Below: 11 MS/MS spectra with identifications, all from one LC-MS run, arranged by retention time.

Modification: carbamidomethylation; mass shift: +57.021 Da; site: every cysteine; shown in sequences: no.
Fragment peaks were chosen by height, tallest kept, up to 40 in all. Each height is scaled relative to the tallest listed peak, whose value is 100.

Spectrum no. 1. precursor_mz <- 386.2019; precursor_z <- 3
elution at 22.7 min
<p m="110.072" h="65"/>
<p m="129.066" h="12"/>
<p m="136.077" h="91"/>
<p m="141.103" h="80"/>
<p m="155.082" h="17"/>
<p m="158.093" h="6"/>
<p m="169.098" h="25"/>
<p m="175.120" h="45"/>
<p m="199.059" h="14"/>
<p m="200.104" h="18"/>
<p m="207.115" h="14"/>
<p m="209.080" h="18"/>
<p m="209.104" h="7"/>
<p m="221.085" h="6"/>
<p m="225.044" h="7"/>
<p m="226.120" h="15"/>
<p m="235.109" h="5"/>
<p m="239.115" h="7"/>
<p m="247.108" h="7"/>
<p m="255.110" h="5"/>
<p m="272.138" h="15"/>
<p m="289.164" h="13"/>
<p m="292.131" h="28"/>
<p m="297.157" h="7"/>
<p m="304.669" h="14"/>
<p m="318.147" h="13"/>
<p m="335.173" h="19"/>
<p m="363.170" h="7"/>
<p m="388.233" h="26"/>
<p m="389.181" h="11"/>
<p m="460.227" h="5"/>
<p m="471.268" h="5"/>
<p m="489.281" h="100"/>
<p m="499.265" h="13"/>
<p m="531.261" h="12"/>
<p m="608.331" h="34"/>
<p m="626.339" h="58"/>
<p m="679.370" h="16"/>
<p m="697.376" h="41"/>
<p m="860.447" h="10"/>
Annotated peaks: 110.072 (Imm-H) | 129.066 (AG internal) | 136.077 (Imm-Y) | 141.103 (a2+) | 158.093 (y1-NH3+) | 169.098 (b2+) | 175.120 (y1+) | 200.104 (AGA internal) | 207.115 (AY-CO internal) | 209.104 (AH internal) | 226.120 (b3+) | 235.109 (AY internal) | 239.115 (HT internal) | 272.138 (y2-NH3+) | 289.164 (y2+) | 292.131 (GAY internal) | 297.157 (b4+) | 304.669 (y5-H2O++) | 363.170 (AGAY internal) | 388.233 (y3+) | 471.268 (y4-H2O+) | 489.281 (y4+) | 531.261 (b6+) | 608.331 (y5-H2O+) | 626.339 (y5+) | 679.370 (y6-H2O+) | 697.376 (y6+) | 860.447 (y7+)
Best match: PAGAYAHTVNR
Probability correct: 99%
Modifications: none; Elemental formula: C50H77N17O15; Precursor error: +4.6 ppm; Protein match: Alkaline phosphatase, germ cell type (ALPG, P10696); Neutral mass: 1155.584 Da; Order taken from the database: P1-A2

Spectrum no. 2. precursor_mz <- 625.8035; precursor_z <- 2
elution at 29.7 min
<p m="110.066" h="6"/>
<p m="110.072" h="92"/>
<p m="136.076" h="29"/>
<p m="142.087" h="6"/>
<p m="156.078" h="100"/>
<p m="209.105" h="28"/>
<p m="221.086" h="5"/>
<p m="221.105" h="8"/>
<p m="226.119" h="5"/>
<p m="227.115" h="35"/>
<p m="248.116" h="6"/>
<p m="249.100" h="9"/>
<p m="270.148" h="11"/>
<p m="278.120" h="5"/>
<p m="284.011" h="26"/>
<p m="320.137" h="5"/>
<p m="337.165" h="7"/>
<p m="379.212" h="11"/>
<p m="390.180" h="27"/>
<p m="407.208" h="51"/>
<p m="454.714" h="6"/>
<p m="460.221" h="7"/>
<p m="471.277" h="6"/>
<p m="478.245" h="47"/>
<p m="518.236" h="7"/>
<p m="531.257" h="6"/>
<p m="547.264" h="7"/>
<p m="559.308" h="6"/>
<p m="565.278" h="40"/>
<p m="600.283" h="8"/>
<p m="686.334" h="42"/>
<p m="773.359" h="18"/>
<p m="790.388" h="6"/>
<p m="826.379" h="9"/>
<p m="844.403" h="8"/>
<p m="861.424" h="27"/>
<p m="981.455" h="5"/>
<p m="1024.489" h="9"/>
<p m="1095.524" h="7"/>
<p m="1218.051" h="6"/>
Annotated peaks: 110.072 (Imm-H) | 136.076 (Imm-Y) | 142.087 (b1+) | 156.078 (y1+) | 209.105 (y2-H2O+) | 226.119 (PAG internal) | 227.115 (y2+) | 270.148 (b2+) | 337.165 (QHA internal) | 379.212 (a3+) | 390.180 (y3+) | 407.208 (b3+) | 460.221 (PAGAY internal) | 478.245 (b4+) | 518.236 (y5+) | 531.257 (PAGAYA internal) | 547.264 (b5-H2O+) | 565.278 (b5+) | 686.334 (y7+) | 773.359 (y8+) | 790.388 (b8+) | 826.379 (y9-H2O+) | 844.403 (y9+) | 861.424 (b9+) | 981.455 (y10+) | 1024.489 (b10+) | 1095.524 (b11+)
Best match: (ac)-VQHASPAGAYAH
Probability correct: 99%
Modifications: acetylation on the N-terminus; Elemental formula: C55H79N17O17; Precursor error: +6.8 ppm; Protein match: Alkaline phosphatase, germ cell type (ALPG, P10696); Neutral mass: 1249.592 Da; Order taken from the database: P6-A7

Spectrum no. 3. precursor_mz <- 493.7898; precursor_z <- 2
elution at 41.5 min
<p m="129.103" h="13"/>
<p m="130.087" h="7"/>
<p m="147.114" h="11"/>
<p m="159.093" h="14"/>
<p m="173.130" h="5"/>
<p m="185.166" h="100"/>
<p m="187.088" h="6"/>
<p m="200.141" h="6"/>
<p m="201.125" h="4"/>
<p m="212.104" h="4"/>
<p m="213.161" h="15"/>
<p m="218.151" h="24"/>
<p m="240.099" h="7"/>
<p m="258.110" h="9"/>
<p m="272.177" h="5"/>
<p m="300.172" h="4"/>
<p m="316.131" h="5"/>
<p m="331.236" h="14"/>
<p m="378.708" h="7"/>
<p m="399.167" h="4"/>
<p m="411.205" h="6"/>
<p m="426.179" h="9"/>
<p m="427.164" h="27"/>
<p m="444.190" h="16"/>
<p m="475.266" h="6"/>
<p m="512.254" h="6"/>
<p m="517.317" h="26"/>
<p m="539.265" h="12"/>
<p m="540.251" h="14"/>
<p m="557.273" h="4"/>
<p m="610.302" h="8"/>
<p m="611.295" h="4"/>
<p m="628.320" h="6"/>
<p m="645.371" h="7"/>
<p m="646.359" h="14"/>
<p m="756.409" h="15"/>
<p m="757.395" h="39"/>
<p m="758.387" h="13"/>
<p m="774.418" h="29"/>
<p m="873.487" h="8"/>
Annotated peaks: 129.103 (y1-H2O+) | 130.087 (y1-NH3+) | 147.114 (y1+) | 159.093 (Imm-W) | 185.166 (a2+) | 200.141 (y2-H2O+) | 201.125 (y2-NH3+) | 213.161 (b2+) | 218.151 (y2+) | 240.099 (QE-H2O internal) | 258.110 (QE internal) | 272.177 (WL-CO internal) | 300.172 (WL internal) | 316.131 (EW internal) | 331.236 (y3+) | 378.708 (y6-H2O++) | 426.179 (QEW-H2O internal) | 444.190 (QEW internal) | 517.317 (y4+) | 557.273 (QEWL internal) | 646.359 (y5+) | 756.409 (y6-H2O+) | 757.395 (y6-NH3+) | 774.418 (y6+) | 873.487 (y7+)
Best match: LVQEWLAK
Probability correct: 99%
Modifications: none; Elemental formula: C47H75N11O12; Precursor error: +5.4 ppm; Neutral mass: 985.565 Da; Order taken from the database: none

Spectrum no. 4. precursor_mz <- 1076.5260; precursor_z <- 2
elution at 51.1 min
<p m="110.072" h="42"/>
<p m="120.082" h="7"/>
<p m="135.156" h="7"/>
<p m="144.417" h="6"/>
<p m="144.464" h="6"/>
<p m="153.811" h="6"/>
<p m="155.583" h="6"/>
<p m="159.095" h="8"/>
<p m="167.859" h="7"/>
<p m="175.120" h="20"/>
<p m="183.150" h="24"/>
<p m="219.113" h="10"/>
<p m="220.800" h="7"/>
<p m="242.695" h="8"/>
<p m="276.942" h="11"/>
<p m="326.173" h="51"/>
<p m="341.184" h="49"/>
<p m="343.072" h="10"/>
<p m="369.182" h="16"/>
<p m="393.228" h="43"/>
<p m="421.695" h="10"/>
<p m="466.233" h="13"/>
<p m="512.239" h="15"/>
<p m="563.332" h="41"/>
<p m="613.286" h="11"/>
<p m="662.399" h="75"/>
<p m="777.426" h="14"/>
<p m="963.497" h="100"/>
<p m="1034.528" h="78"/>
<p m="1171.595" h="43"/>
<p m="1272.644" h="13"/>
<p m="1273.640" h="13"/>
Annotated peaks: 110.072 (Imm-H) | 120.082 (Imm-F) | 175.120 (y1+) | 219.113 (FA internal) | 326.173 (PLD internal) | 341.184 (a4+) | 369.182 (b4+) | 393.228 (y3+) | 466.233 (b5+) | 512.239 (PLDGE internal) | 563.332 (y5+) | 613.286 (PLDGET internal) | 662.399 (y6+) | 777.426 (y7+) | 963.497 (y9+) | 1034.528 (y10+) | 1171.595 (y11+) | 1272.644 (y12+) | 1273.640 (y12+ iso1)
Best match: (pyro)-QSAVPLDGETHAGEDVAVFAR
Probability correct: 99%
Modifications: cyclisation to pyroglutamate on the N-terminus; Elemental formula: C93H142N26O33; Precursor error: +6.6 ppm; Protein match: Alkaline phosphatase, germ cell type (ALPG, P10696); Neutral mass: 2151.037 Da; Order taken from the database: Q1-V4, L6-E9, G13-E14, A17-V18, F19-A20

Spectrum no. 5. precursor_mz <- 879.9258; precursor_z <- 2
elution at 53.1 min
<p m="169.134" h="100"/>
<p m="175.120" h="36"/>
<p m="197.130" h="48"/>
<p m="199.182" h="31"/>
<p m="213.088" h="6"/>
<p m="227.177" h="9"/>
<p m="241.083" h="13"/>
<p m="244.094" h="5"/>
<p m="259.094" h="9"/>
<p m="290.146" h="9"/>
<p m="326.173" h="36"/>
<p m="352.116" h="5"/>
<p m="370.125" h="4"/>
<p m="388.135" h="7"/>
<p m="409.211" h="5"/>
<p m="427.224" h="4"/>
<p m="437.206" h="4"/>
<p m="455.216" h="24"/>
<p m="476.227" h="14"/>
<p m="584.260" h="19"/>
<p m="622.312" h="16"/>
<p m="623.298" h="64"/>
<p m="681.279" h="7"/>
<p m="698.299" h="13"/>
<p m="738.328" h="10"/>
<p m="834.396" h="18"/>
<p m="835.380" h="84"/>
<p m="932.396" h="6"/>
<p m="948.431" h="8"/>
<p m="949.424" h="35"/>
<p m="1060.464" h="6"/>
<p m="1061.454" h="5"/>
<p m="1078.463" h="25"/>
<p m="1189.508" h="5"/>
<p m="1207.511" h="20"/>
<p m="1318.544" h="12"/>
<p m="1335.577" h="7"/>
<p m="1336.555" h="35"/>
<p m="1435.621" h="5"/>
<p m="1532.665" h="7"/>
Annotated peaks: 169.134 (PV-CO internal) | 175.120 (y1+) | 197.130 (PV internal) | 199.182 (a2+) | 213.088 (PD internal) | 227.177 (b2+) | 241.083 (EE-H2O internal) | 244.094 (EN internal) | 259.094 (EE internal) | 290.146 (y2+) | 326.173 (PVE internal) | 370.125 (EEE-H2O internal) | 388.135 (EEE internal) | 455.216 (PVEE internal) | 476.227 (y3+) | 584.260 (PVEEE internal) | 623.298 (y4+) | 698.299 (PVEEEN internal) | 738.328 (y5+) | 835.380 (y6+) | 932.396 (y7-NH3+) | 949.424 (y7+) | 1060.464 (y8-H2O+) | 1078.463 (y8+) | 1189.508 (y9-H2O+) | 1207.511 (y9+) | 1318.544 (y10-H2O+) | 1336.555 (y10+) | 1435.621 (y11+) | 1532.665 (y12+)
Best match: IIPVEEENPDFWN(deam)R
Probability correct: 99%
Modifications: deamidation on N13; Elemental formula: C80H115N19O26; Precursor error: +6.2 ppm; Neutral mass: 1757.837 Da; Order taken from the database: none

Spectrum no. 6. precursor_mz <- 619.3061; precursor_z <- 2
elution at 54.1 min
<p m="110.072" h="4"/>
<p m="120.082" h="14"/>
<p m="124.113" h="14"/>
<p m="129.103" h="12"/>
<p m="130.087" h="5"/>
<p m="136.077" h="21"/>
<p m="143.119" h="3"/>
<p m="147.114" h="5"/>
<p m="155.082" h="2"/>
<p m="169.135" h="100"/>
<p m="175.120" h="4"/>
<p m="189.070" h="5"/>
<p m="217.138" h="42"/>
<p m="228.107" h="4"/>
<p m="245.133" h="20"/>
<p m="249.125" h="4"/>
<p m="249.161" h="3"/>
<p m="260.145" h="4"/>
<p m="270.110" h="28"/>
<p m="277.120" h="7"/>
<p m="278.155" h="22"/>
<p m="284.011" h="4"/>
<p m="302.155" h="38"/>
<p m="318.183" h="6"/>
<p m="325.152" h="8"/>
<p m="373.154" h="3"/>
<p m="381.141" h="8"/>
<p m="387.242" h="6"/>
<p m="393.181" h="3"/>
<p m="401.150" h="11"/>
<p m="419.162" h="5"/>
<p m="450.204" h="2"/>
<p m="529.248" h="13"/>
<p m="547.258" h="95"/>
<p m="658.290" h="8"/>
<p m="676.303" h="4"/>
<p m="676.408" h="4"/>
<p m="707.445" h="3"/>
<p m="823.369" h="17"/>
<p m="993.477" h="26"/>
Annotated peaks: 120.082 (Imm-F) | 129.103 (y1-H2O+) | 130.087 (y1-NH3+) | 147.114 (y1+) | 155.082 (PG internal) | 189.070 (MG internal) | 217.138 (a2+) | 245.133 (b2+) | 249.125 (FE-CO internal) | 260.145 (y2-H2O+) | 270.110 (PGD internal) | 277.120 (FE internal) | 278.155 (y2+) | 302.155 (b3+) | 318.183 (GLF internal) | 393.181 (y3+) | 401.150 (PGDM internal) | 450.204 (y4+) | 529.248 (y5-H2O+) | 547.258 (y5+) | 658.290 (y6-H2O+) | 676.303 (y6+) | 823.369 (y7+) | 993.477 (y9+)
Best match: LMGLFEPGDMK
Probability correct: 99%
Modifications: none; Elemental formula: C55H88N12O16S2; Precursor error: +7.6 ppm; Neutral mass: 1236.598 Da; Order taken from the database: L1-M2

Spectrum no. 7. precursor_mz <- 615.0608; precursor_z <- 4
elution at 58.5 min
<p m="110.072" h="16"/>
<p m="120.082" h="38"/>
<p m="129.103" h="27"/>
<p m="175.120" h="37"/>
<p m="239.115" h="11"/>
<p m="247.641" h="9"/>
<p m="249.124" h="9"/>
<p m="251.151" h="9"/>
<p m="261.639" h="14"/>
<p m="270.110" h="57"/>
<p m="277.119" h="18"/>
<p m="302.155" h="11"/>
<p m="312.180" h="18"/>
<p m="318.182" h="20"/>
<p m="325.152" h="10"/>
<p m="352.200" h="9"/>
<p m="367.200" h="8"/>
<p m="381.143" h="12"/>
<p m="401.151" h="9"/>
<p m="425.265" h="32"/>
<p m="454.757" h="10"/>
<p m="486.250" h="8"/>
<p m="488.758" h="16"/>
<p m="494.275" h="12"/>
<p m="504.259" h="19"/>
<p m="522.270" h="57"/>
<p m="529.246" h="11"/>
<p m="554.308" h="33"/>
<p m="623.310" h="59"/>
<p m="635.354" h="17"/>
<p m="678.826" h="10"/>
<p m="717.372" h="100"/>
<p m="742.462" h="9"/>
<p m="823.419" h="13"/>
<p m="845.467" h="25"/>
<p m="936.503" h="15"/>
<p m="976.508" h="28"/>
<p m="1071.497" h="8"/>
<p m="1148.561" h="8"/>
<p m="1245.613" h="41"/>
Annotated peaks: 110.072 (Imm-H) | 120.082 (Imm-F) | 175.120 (y1+) | 239.115 (TH internal) | 249.124 (FE-CO internal) | 251.151 (HL internal) | 261.639 (b5++) | 270.110 (PGD internal) | 277.119 (FE internal) | 302.155 (LMG internal) | 312.180 (y2+) | 318.182 (b6++) | 352.200 (THL internal) | 367.200 (b4-H2O+) | 401.151 (PGDM internal) | 425.265 (y3+) | 488.758 (y7++) | 494.275 (a5+) | 504.259 (b5-H2O+) | 522.270 (b5+) | 529.246 (PGDMK internal) | 554.308 (y4+) | 623.310 (y10++) | 635.354 (b6+) | 678.826 (y11-H2O++) | 717.372 (y5+) | 823.419 (b8+) | 845.467 (y6+) | 936.503 (b9+) | 976.508 (y7+) | 1148.561 (y9+) | 1245.613 (y10+)
Best match: PSVTHLMGLFEPGDMKYEIHR
Probability correct: 99%
Modifications: none; Elemental formula: C110H169N29O31S2; Precursor error: +6.5 ppm; Neutral mass: 2456.214 Da; Order taken from the database: P1-H5, M7-G8, F10-E11, G13-D14

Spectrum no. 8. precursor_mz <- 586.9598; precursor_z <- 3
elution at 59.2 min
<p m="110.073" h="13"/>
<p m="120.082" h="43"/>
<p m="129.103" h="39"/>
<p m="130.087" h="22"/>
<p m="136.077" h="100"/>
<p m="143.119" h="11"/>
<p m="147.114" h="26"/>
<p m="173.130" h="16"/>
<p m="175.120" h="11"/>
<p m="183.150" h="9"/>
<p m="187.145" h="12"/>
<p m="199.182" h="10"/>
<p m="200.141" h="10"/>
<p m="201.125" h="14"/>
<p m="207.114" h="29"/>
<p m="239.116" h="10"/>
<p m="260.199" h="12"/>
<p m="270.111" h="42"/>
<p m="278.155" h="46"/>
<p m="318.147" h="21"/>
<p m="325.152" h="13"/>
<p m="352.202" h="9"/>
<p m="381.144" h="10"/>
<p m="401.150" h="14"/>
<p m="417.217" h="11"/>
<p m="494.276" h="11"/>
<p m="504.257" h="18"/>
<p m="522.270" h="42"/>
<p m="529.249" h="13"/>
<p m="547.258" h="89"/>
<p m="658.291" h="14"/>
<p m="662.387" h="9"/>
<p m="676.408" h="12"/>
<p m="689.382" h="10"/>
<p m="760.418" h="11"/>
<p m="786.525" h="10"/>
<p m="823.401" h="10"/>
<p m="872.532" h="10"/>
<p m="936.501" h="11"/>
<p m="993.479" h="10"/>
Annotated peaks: 110.073 (Imm-H) | 120.082 (Imm-F) | 129.103 (y1-H2O+) | 130.087 (y1-NH3+) | 147.114 (y1+) | 173.130 (VT-CO internal) | 201.125 (VT internal) | 239.116 (TH internal) | 270.111 (PGD internal) | 278.155 (y2+) | 352.202 (THL internal) | 401.150 (PGDM internal) | 494.276 (a5+) | 504.257 (b5-H2O+) | 522.270 (b5+) | 529.249 (y5-H2O+) | 547.258 (y5+) | 658.291 (y6-H2O+) | 936.501 (b9+) | 993.479 (y9+)
Best match: PSVTHLMGLFEPGDMK
Probability correct: 90%
Modifications: none; Elemental formula: C78H123N19O23S2; Precursor error: +5.4 ppm; Neutral mass: 1757.858 Da; Order taken from the database: P1-H5, L6-M7, G8-L9, F10-E11, P12-D14

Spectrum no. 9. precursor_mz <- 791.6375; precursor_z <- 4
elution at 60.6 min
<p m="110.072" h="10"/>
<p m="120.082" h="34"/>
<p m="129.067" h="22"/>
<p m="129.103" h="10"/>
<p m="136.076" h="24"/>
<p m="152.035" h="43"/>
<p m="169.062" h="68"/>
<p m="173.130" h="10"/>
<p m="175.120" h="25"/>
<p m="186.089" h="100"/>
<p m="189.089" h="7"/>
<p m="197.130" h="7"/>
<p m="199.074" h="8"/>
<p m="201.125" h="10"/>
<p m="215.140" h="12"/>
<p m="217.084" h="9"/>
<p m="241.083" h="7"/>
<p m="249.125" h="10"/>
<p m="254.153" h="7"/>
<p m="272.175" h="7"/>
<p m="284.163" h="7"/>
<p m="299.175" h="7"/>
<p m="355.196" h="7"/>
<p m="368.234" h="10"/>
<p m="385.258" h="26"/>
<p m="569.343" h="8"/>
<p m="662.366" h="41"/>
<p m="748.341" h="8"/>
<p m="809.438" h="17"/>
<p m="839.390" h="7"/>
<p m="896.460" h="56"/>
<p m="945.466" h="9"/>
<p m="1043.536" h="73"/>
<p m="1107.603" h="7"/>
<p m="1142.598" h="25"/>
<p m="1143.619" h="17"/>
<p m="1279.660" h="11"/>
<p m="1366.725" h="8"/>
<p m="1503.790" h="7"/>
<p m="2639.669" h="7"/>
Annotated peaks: 110.072 (Imm-H) | 120.082 (Imm-F) | 136.076 (Imm-Y) | 169.062 (b2-NH3+) | 173.130 (LS-CO internal) | 175.120 (y1+) | 186.089 (b2+) | 189.089 (TS internal) | 197.130 (LT-H2O internal) | 199.074 (SE-H2O internal) | 201.125 (LS internal) | 215.140 (LT internal) | 217.084 (SE internal) | 299.175 (b3+) | 368.234 (y3-NH3+) | 385.258 (y3+) | 662.366 (y6+) | 809.438 (y7+) | 896.460 (y8+) | 945.466 (y17++) | 1043.536 (y9+) | 1142.598 (y10+) | 1279.660 (y11+) | 1366.725 (y12+)
Best match: GQLTSEEDTLSLVTADHSHVFSFGGYPLR
Probability correct: 90%
Modifications: none; Elemental formula: C140H211N37O47; Precursor error: -1.6 ppm; Neutral mass: 3162.521 Da; Order taken from the database: G1-Q2, T4-L12, V13-H17, G24-Y26, P27-L28

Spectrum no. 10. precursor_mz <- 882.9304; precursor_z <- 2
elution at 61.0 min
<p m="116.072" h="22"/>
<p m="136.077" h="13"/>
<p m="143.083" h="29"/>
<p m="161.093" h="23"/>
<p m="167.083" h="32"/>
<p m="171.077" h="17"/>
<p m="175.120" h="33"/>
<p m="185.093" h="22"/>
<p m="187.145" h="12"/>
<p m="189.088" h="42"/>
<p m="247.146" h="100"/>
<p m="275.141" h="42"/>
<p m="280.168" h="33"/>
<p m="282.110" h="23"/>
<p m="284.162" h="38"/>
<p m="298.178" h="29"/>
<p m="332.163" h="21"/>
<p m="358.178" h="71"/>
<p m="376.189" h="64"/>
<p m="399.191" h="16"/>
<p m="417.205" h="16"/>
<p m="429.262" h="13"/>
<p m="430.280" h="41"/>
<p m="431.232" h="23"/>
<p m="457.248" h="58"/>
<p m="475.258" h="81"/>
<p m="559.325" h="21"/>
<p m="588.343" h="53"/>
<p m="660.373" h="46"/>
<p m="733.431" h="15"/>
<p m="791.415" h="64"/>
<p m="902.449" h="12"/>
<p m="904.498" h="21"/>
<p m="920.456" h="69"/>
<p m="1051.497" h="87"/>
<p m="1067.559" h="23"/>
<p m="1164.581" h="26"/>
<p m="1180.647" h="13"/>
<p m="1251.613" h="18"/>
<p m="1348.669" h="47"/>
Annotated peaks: 143.083 (AA internal) | 161.093 (a2+) | 167.083 (PS-H2O internal) | 171.077 (b2-H2O+) | 175.120 (y1+) | 185.093 (PS internal) | 189.088 (b2+) | 280.168 (PSL-H2O internal) | 284.162 (b3-H2O+) | 298.178 (PSL internal) | 399.191 (b4-H2O+) | 417.205 (b4+) | 430.280 (y4+) | 559.325 (y5+) | 660.373 (y6+) | 791.415 (y7+) | 902.449 (y8-H2O+) | 920.456 (y8+) | 1051.497 (y9+) | 1164.581 (y10+) | 1251.613 (y11+) | 1348.669 (y12+)
Best match: STLDPSLMEMTEAALR
Probability correct: 99%
Modifications: none; Elemental formula: C73H125N19O27S2; Precursor error: +1.6 ppm; Protein match: Alkaline phosphatase, placental type (ALPP, P05187); Neutral mass: 1763.846 Da; Order taken from the database: S1-T2, L3-D4, A13-L15

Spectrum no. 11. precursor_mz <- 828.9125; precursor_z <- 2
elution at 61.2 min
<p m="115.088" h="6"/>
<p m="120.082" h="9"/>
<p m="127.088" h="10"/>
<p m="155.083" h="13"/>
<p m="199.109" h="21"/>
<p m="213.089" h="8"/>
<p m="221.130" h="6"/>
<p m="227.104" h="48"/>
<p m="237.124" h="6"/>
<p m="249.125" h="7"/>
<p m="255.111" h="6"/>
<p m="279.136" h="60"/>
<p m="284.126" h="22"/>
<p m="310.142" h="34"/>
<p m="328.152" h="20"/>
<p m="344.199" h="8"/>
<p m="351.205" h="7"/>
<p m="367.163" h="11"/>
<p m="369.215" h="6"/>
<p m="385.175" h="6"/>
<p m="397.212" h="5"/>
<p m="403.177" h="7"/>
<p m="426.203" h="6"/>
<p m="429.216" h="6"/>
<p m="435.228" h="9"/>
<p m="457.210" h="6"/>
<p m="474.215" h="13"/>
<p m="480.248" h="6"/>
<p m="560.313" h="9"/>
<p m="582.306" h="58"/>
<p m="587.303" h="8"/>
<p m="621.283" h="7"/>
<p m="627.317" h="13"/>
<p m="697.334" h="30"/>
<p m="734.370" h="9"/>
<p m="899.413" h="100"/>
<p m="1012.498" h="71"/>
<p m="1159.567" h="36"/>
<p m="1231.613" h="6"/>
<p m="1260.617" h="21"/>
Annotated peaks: 120.082 (Imm-F) | 127.088 (GP-CO internal) | 155.083 (GP internal) | 199.109 (PE-CO internal) | 221.130 (TF-CO internal) | 227.104 (PE internal) | 249.125 (TF internal) | 279.136 (y2+) | 284.126 (GPE internal) | 310.142 (PET-H2O internal) | 328.152 (PET internal) | 369.215 (a4+) | 385.175 (GPET internal) | 397.212 (b4+) | 403.177 (MDR internal) | 426.203 (y3+) | 474.215 (AMDR internal) | 480.248 (b5-H2O+) | 582.306 (y4+) | 627.317 (b6-H2O+) | 697.334 (y5+) | 899.413 (y7+) | 1012.498 (y8+) | 1159.567 (y9+) | 1231.613 (b11+) | 1260.617 (y10+)
Best match: LGPETFLAMDRFPY
Probability correct: 99%
Modifications: none; Elemental formula: C78H113N17O21S; Precursor error: +5.2 ppm; Protein match: Alkaline phosphatase, germ cell type (ALPG, P10696); Neutral mass: 1655.810 Da; Order taken from the database: L1-E4, A8-M9, P13-Y14

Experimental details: In terms of species, the sample is from Homo sapiens. Dissociation method: HCD.